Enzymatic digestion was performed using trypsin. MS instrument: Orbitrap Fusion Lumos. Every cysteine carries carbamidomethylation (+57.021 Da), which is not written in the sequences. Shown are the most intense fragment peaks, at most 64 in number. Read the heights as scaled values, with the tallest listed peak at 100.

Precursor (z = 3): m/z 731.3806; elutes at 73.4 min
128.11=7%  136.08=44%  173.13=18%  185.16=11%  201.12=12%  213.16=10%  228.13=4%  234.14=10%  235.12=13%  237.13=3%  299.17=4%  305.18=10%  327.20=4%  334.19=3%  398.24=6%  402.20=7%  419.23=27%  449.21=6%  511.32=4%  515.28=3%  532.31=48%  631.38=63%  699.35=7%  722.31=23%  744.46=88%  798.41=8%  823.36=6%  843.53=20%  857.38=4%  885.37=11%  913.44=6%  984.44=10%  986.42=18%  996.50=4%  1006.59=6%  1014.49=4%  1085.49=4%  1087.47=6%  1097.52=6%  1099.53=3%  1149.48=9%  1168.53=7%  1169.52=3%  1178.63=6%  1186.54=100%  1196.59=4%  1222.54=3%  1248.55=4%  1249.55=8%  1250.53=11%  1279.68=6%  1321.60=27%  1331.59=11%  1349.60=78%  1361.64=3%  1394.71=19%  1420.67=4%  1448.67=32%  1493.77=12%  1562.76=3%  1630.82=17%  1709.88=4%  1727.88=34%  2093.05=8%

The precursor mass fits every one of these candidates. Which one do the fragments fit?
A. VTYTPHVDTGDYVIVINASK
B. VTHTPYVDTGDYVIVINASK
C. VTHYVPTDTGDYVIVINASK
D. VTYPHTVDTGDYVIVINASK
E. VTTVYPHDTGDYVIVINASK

Option: A; peptide: VTYTPHVDTGDYVIVINASK. b and y ions that find a matching peak: 24 for A, 22 for B, 20 for C, 22 for D and 20 for E.

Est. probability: 99%
Interpreted peaks: 136.08 (Imm-Y), 173.13 (a2), 185.16 (int VI-CO), 201.12 (b2), 213.16 (int VI), 228.13 (int IN), 234.14 (y2), 235.12 (int PH), 299.17 (int INA), 305.18 (y3), 327.20 (int VIN), 334.19 (int PHV), 398.24 (int VINA), 402.20 (y4-NH3), 419.23 (y4), 449.21 (int PHVD), 515.28 (y5-NH3), 532.31 (y5), 631.38 (y6), 699.35 (b6), 744.46 (y7), 798.41 (b7), 843.53 (y8), 913.44 (b8), 996.50 (y18 2+), 1006.59 (y9), 1014.49 (b9), 1168.53 (b11-H2O), 1178.63 (y11), 1186.54 (b11), 1279.68 (y12), 1321.60 (a12), 1331.59 (b12-H2O), 1349.60 (b12), 1394.71 (y13), 1420.67 (a13), 1448.67 (b13), 1493.77 (y14), 1630.82 (y15), 1709.88 (y16-H2O), 1727.88 (y16), 2093.05 (y19)